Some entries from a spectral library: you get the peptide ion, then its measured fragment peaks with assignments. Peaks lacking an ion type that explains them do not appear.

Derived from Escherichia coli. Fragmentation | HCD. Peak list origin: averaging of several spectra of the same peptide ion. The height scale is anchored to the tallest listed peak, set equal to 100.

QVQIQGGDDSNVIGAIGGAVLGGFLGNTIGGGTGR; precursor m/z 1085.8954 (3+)
232.141 10 <y2>
333.189 5 <y3>
338.183 5 <b3-H2O>
339.167 27 <b3-NH3>
390.210 7 <y4>
447.232 19 <y5>
452.251 11 <b4-NH3>
504.253 45 <y6>
579.326 5 <b5-H2O>
580.312 5 <b5-NH3>
597.336 15 <b5>
617.339 13 <y7>
718.386 12 <y8>
832.429 19 <y9>
872.426 6 <y10-NH3>
889.450 69 <y10>
1002.534 29 <y11>
1124.498 5 <b11-H2O>
1142.509 15 <b11>
1149.603 16 <y12>
1206.625 42 <y13>
1223.569 8 <b12-H2O>
1224.554 19 <b12-NH3>
1241.578 23 <b12>
1245.637 6 <y14-H2O>
1246.626 8 <y14-NH3>
1263.647 100 <y14>
1336.654 6 <b13-H2O>
1337.644 7 <b13-NH3>
1359.709 5 <y15-NH3>
1376.731 49 <y15>
1411.682 5 <b14>
1465.703 6 <b15-NH3>
1475.800 15 <y16>
1482.722 14 <b15>
1595.806 6 <b16>
1603.855 8 <y18>
1660.879 23 <y19>
1773.963 4 <y20>
1902.028 5 <y22>
Estimated confidence: firm, 99%